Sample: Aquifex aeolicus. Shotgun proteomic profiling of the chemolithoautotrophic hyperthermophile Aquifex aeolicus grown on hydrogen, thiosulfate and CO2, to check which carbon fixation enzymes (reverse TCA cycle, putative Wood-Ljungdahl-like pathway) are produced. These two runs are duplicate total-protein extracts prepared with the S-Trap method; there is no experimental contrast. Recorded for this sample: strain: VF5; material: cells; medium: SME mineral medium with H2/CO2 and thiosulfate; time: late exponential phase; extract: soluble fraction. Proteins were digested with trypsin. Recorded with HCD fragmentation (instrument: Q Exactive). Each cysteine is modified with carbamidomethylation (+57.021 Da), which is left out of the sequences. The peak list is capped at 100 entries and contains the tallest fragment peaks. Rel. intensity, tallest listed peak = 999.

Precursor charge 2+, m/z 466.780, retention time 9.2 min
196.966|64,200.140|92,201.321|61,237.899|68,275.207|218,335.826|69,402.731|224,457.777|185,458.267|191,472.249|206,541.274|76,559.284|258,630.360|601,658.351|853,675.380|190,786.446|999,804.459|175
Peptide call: RSVESVKK, very strong
PTMs: none | Matched intensity: 79% | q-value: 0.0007 | Species: Aquifex aeolicus | Stretches of unproven order: R1-E4
Peaks accounted for:
275.207 y2
457.777 precursor-H2O++
458.267 precursor-NH3++
472.249 b4
541.274 b5-H2O
559.284 b5
630.360 a6
658.351 b6
786.446 b7